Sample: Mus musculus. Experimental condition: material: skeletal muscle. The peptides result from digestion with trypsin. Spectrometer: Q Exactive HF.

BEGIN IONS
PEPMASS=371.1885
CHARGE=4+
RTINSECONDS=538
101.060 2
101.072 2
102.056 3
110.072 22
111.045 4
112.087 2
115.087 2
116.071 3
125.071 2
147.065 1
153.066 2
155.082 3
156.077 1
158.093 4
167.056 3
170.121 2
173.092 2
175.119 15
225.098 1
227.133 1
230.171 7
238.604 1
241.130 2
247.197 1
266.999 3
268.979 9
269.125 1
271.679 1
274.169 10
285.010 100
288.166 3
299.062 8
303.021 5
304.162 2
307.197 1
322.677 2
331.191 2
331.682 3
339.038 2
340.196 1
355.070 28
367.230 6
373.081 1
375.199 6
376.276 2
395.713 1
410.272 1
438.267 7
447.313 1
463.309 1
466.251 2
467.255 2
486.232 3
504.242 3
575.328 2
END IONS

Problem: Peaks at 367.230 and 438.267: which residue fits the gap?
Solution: The residue matching the gap of 71.037 is alanine (A), residue mass 71.037.

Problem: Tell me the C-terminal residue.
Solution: It is arginine (R).

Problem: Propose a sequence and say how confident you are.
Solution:
* (tmt)-HAHSQSTEAER	almost certain, 99%

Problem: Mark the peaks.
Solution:
- 101.072: Imm-Q
- 102.056: Imm-E
- 110.072: Imm-H
- 112.087: Imm-R-NH3
- 158.093: y1-NH3
- 175.119: y1
- 230.171: whole tag
- 288.166: b3++
- 304.162: y2
- 322.677: b4-H2O++
- 331.682: b4++
- 367.230: b1
- 375.199: y3
- 395.713: b5++
- 410.272: a2
- 438.267: b2
- 486.232: y4-H2O
- 504.242: y4
- 575.328: b3